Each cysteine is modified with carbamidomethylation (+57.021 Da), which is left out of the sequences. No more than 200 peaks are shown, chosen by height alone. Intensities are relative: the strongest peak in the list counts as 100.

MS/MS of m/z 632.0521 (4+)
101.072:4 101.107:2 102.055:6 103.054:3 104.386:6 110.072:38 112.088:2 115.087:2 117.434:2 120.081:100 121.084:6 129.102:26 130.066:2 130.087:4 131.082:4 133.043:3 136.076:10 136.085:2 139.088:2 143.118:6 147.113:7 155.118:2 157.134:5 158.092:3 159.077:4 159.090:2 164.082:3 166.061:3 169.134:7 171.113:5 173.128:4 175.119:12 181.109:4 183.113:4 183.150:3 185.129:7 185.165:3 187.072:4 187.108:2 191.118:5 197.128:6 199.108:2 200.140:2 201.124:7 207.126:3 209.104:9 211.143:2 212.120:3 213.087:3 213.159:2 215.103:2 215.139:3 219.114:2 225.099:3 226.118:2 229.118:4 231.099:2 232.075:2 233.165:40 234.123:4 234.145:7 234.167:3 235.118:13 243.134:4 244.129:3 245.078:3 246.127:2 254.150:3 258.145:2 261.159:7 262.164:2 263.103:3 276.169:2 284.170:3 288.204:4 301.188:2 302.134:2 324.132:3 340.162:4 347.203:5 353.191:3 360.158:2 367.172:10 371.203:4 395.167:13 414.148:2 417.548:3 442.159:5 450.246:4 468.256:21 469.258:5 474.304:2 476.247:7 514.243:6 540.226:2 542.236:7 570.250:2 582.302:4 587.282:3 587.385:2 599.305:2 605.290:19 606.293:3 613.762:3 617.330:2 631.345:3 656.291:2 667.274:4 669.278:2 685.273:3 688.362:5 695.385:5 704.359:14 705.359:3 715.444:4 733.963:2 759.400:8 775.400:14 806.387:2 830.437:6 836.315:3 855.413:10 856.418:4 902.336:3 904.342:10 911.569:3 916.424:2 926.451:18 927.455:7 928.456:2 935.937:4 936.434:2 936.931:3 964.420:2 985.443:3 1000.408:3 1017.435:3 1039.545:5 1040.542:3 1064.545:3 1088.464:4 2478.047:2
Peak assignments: [(147.11, "y1 +K"), (234.15, "y2 +S"), (371.20, "y3 +H"), (468.26, "y4 +P"), (582.30, "y5 +N"), (695.39, "y6 +L"), (855.41, "y7 +C"), (926.45, "y8 +A"), (935.94, "y17(2+)"), (261.16, "b2 +LF"), (129.10, "y1-18"), (130.09, "y1-17"), (353.19, "y3-18"), (450.25, "y4-18"), (226.12, "y4-17(2+)"), (233.17, "a2"), (324.13, "int. DAH"), (395.17, "int. ADAH"), (442.16, "int. PDGGD"), (570.25, "int. PDGGDK"), (101.11, "immonium K"), (110.07, "immonium H"), (120.08, "immonium F"), (133.04, "immonium C(cam)"), (121.08, "immonium F+i"), (234.17, "a2+i"), (262.16, "b2+i"), (469.26, "y4+i"), (856.42, "y7+i"), (927.46, "y8+i"), (928.46, "y8+2i"), (936.43, "y17(2+)+i"), (936.93, "y17(2+)+2i")]
Sequences that fit:
1. LFADAHPDGGDKDFLACLNPHSK, 99%
Molecular formula: C111H165N31O35S | Theoretical neutral mass: 2524.1805 Da | Precursor error: -0.5 ppm | Bonds covered: 10 of 22 | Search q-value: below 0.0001 | Source protein: Glutamine--tRNA ligase (glnS, Q7WGA6) | Residues: 511-533 | Organism: Bordetella bronchiseptica | Observed mass: 2524.179 Da | Stretches of unproven order: L1-F2, A3-H6, P7-L15

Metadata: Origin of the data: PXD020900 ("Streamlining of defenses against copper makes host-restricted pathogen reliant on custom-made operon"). Taxon: Bordetella bronchiseptica. Conditions of this sample: material: cells; medium: Stainer-Scholte medium. The digestion used trypsin. MS instrument: Q Exactive.